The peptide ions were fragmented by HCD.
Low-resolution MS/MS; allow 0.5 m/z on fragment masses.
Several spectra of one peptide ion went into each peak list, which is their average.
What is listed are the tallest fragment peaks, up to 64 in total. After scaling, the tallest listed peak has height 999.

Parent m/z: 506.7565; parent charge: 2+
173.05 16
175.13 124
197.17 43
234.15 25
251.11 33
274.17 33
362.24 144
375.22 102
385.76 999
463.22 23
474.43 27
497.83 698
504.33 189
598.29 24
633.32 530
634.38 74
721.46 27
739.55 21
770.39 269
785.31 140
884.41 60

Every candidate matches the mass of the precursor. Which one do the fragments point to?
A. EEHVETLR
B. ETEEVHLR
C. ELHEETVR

C

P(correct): 99%
Peak assignments: 385.76 -> y6 2+ | 497.83 -> prec-H2O 2+ | 633.32 -> y5 | 770.39 -> y6 | 504.33 -> y4 | 362.24 -> b3-H2O | 175.13 -> y1 | 375.22 -> y3 | 634.38 -> y5 13C | 274.17 -> y2 | 721.46 -> b6-H2O